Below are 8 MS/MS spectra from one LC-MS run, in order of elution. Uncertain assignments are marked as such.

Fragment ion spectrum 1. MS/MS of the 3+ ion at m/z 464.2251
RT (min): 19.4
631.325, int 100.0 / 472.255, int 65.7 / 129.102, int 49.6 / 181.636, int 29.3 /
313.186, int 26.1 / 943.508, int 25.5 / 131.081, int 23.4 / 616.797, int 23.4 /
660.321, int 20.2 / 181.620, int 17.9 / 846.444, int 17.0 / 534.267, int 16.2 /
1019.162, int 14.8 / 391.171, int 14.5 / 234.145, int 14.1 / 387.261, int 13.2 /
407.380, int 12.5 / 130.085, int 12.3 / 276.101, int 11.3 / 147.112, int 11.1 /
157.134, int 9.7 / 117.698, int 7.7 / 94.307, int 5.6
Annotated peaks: y_4 534.27, y_5 631.33, y_7 846.44, y_8 943.51, y_8 2+ 472.26, y_11 2+ 616.80, y_12 2+ 660.32, a_2 131.08, internal PSK 313.19
Likeliest peptide: ASSSDPSKPVMER [99%]
Mods: none | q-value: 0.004

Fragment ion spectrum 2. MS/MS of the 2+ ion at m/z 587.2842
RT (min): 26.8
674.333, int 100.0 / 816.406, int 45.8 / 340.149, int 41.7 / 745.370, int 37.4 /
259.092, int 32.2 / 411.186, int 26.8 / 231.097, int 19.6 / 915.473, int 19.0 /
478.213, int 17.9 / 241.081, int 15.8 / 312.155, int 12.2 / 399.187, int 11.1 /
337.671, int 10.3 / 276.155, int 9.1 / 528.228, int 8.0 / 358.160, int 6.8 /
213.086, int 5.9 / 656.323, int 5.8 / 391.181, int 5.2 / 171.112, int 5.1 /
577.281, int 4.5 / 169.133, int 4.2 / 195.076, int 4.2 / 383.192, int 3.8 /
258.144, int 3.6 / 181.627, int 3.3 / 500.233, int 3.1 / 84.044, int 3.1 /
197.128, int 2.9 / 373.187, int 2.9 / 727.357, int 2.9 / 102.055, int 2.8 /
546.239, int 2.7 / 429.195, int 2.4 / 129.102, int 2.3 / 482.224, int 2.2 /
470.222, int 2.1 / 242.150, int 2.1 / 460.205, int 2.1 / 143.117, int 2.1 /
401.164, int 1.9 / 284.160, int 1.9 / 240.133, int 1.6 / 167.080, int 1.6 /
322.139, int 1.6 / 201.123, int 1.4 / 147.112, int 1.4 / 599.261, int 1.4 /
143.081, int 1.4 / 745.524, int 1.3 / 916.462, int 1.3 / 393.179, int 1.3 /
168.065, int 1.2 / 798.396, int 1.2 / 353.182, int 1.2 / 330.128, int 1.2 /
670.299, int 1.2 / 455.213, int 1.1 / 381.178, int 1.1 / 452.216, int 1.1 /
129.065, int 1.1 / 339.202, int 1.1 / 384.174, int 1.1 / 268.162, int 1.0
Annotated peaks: y_1 147.11, y_2 276.16, y_3 391.18, y_4 478.21, y_5 577.28, y_6 674.33, y_6 2+ 337.67, y_7 745.37, y_7 2+ 373.19, y_8 816.41, y_9 915.47, b_2 259.09, b_3 358.16, b_4 429.20, b_5 500.23, y_1-H2O 129.10, y_2-H2O 258.14, y_4-H2O 460.21, y_6-H2O 656.32, y_7-H2O 727.36, y_8-H2O 798.40, b_2-H2O 241.08, b_3-H2O 340.15, b_4-H2O 411.19, b_5-H2O 482.22, a_1 102.06, a_2 231.10, internal AA 143.08, internal VA-CO 143.12, internal PV-CO 169.13, internal VA 171.11, internal PV 197.13, internal AAP 240.13, internal VAA 242.15, internal APV 268.16, internal PVS 284.16, internal VAAP 339.20, internal PVSD 399.19, internal PVSDE 528.23, E-H2O immonium 84.04
Likeliest peptide: EEVAAPVSDEK [99%]
Mods: none | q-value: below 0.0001

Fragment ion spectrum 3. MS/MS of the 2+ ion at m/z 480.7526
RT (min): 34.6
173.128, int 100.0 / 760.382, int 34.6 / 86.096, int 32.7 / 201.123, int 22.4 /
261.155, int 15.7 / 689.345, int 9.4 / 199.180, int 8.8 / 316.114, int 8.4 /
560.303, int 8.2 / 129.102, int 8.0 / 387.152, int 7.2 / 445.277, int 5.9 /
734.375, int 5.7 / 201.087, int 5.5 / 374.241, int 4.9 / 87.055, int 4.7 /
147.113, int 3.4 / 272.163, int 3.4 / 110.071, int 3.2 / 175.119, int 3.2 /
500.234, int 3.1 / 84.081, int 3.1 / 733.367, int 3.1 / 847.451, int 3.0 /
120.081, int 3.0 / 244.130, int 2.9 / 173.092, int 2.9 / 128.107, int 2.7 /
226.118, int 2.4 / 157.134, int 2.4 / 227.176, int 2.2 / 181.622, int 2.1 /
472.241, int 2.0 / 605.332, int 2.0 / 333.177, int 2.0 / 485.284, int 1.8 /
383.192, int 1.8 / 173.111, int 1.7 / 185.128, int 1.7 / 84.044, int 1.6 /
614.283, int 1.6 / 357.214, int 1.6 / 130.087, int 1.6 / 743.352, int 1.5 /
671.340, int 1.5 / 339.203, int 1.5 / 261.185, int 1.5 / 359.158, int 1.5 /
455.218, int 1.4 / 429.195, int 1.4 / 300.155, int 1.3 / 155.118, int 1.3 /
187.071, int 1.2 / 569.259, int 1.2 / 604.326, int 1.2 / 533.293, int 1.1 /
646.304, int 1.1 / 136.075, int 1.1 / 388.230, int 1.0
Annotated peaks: y_1 147.11, y_2 261.16, y_3 374.24, y_4 445.28, y_5 560.30, y_6 689.35, y_7 760.38, b_2 201.12, b_3 272.16, y_1-H2O 129.10, y_1-NH3 130.09, y_2-NH3 244.13, y_3-NH3 357.21, y_6-H2O 671.34, y_7-NH3 743.35, b_4-H2O 383.19, b_6-H2O 569.26, a_2 173.13, p-NH3 2+ 472.24, internal LA-CO 157.13, internal AE-CO 173.09, internal LA 185.13, internal DA 187.07, internal AE 201.09, internal DAL 300.16, internal AED 316.11, internal AEDA 387.15, internal LAED 429.20, E-H2O immonium 84.04, K-NH3 immonium 84.08, L/I immonium 86.10, N immonium 87.06
Likeliest peptide: SLAEDALNK [99%]
Mods: none | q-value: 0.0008

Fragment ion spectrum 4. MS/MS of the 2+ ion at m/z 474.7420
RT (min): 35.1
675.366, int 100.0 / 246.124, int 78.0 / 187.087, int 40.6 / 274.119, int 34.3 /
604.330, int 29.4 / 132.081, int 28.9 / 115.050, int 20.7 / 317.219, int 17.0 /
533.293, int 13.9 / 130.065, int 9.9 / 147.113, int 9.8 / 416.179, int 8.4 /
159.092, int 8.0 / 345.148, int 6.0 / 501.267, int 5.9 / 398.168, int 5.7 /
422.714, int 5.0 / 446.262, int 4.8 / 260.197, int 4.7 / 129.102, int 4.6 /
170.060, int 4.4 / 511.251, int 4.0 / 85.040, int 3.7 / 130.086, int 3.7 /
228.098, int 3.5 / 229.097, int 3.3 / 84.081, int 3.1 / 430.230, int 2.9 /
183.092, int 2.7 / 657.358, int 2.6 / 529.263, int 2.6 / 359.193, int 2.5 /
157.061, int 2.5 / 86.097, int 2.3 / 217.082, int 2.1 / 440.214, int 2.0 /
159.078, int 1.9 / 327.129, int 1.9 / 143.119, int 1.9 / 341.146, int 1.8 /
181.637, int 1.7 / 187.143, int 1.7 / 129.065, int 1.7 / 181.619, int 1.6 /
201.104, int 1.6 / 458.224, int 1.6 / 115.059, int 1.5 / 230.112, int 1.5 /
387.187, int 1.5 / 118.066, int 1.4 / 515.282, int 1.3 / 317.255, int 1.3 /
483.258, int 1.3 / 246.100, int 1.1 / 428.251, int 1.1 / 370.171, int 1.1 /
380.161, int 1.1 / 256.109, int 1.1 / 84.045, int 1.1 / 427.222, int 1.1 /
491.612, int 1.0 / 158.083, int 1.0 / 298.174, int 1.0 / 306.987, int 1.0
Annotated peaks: y_1 147.11, y_2 260.20, y_3 317.22, y_4 446.26, y_5 533.29, y_6 604.33, y_7 675.37, b_2 274.12, y_1-H2O 129.10, y_1-NH3 130.09, y_4-H2O 428.25, y_5-H2O 515.28, y_7-H2O 657.36, y_8-NH3 2+ 422.71, b_2-H2O 256.11, a_2 246.12, internal AS 159.08, internal SE 217.08, internal AAS 230.11, internal SEGI 387.19, E-H2O immonium 84.05, K-NH3 immonium 84.08, L/I immonium 86.10, W immonium 159.09
Likeliest peptide: SWAASEGIK [99%]
Mods: none | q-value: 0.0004

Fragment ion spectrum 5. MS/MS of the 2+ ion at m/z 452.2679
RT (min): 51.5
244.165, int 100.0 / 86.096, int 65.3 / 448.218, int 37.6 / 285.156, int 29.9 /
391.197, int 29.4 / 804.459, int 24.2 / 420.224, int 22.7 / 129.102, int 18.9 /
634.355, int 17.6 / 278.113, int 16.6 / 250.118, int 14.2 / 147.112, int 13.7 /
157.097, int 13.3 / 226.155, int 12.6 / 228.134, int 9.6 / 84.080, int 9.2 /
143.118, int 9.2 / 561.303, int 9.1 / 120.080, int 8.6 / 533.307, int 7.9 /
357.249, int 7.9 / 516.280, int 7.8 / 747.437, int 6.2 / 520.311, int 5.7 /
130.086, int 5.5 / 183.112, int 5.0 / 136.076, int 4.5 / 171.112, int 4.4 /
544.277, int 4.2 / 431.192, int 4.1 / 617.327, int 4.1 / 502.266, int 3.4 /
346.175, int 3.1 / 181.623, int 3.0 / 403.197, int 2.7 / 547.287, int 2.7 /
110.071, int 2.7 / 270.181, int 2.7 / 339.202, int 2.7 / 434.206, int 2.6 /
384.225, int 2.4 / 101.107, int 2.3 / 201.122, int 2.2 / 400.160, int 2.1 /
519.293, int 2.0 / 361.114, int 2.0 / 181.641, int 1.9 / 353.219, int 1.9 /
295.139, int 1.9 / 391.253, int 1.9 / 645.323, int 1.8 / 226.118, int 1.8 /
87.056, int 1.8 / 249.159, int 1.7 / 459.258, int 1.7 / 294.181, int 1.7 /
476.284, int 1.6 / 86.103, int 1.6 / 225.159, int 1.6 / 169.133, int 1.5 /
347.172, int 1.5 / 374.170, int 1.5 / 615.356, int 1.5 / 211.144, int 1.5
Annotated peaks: y_1 147.11, y_2 244.17, y_3 357.25, y_4 520.31, y_5 634.36, y_6 747.44, y_7 804.46, b_2 157.10, b_3 270.18, b_4 384.23, b_5 547.29, y_1-NH3 130.09, y_2-H2O 226.16, y_5-NH3 617.33, a_2 129.10, a_5 519.29, internal GI-CO 143.12, internal GI 171.11, internal IP 211.14, internal IN 228.13, internal NY-CO 250.12, internal NY 278.11, internal GIN 285.16, internal INY 391.20, internal GINY 448.22, K-NH3 immonium 84.08, L/I immonium 86.10, N immonium 87.06, K immonium 101.11, Y immonium 136.08
Likeliest peptide: VGINYIPK [99%]
Mods: none | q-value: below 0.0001

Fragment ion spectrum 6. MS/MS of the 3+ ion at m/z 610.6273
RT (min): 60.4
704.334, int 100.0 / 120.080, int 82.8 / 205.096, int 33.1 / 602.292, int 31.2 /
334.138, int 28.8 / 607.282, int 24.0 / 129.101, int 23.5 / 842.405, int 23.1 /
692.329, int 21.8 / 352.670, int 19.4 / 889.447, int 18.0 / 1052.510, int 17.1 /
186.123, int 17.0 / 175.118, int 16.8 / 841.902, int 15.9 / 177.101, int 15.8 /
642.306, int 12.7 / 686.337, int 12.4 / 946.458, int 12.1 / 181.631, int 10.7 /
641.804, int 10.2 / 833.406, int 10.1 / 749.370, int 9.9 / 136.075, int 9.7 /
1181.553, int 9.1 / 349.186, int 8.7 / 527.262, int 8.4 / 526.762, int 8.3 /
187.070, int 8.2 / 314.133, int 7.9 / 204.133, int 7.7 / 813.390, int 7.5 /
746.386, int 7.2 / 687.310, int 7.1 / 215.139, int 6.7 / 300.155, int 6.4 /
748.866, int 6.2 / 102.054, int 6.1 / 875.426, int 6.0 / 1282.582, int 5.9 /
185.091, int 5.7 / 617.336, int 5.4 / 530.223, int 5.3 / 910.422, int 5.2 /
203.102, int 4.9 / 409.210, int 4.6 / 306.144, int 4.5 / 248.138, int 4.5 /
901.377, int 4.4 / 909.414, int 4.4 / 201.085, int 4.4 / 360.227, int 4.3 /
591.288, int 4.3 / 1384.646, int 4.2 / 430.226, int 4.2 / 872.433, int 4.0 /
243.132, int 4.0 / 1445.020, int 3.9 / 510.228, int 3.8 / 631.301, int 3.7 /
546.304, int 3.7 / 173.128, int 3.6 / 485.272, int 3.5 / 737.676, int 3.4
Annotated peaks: y_1 175.12, y_4 510.23, y_5 607.28, y_6 704.33, y_6 2+ 352.67, y_8 889.45, y_9 1052.51, y_9 2+ 526.76, y_10 1181.55, y_11 2+ 641.80, y_12 2+ 692.33, y_13 2+ 748.87, y_14 2+ 813.39, y_15 2+ 841.90, b_2 205.10, b_3 334.14, y_6-NH3 687.31, b_6-H2O 631.30, a_2 177.10, a_3 306.14, internal TT-H2O 185.09, internal GK 186.12, internal GE 187.07, internal TT 203.10, internal LT 215.14, internal EL 243.13, internal GEL 300.16, internal YGK 349.19, internal PPGYD 530.22, E immonium 102.05, F immonium 120.08, Y immonium 136.08, y_9 2+ iso1 527.26, y_11 2+ iso1 642.31, y_13 2+ iso1 749.37, y_15 2+ iso1 842.41
Likeliest peptide: FGELTTEYGKPPGYDR [99%]
Mods: none | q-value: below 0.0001

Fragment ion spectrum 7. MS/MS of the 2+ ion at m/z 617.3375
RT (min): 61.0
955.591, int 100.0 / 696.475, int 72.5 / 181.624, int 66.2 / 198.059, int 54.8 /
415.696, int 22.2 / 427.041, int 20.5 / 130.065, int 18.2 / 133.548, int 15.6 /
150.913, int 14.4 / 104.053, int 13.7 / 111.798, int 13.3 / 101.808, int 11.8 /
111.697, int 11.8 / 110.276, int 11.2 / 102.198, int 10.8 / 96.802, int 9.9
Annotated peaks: y_6 696.48, y_9 955.59, M immonium 104.05
Likeliest peptide: M[Oxidation]MGTTPVIIVR [35%]; MM[Oxidation]GTTPVIIVR [25%]
The doubt is over which residue is modified.

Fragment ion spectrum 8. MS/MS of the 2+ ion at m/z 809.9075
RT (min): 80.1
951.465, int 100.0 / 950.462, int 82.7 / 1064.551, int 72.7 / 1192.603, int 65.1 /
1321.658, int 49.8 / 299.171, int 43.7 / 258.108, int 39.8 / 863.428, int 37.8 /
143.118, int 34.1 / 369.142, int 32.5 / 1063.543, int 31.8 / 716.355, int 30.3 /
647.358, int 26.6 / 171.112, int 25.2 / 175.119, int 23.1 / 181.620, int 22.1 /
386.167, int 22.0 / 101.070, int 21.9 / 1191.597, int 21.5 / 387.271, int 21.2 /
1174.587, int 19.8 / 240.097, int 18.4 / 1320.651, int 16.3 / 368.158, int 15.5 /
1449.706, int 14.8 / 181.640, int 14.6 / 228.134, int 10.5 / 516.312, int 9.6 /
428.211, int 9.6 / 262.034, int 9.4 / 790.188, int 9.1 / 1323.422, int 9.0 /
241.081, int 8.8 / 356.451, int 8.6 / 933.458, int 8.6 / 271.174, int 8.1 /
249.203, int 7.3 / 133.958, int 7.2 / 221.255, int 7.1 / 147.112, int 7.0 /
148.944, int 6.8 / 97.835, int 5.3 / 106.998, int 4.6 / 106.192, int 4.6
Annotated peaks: y_1 175.12, y_3 387.27, y_4 516.31, y_5 647.36, y_7 863.43, y_8 950.46, y_9 1063.54, y_10 1191.60, y_11 1320.65, b_2 171.11, b_3 299.17, b_4 428.21, y_10-NH3 1174.59, y_12-NH3 2+ 716.36, a_2 143.12, a_3 271.17, internal VQ 228.13, internal QE-H2O 240.10, internal QE 258.11, internal QEQ-H2O 368.16, internal QEQ 386.17, Q immonium 101.07
Likeliest peptide: AVQEQLSSEMEVLR [99%]
Mods: none | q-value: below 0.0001

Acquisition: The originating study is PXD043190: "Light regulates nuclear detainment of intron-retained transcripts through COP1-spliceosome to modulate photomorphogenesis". Organism(s): Arabidopsis thaliana. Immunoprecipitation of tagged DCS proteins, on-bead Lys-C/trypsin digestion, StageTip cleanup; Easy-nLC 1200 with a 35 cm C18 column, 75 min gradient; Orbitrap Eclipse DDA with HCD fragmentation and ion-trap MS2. Sample conditions: genotype: DCS2 overexpression (YFP tag); treatment: immunoprecipitation bait DCS2 (YFP tag). Peptides were generated by digestion with trypsin. Fragmentation by HCD.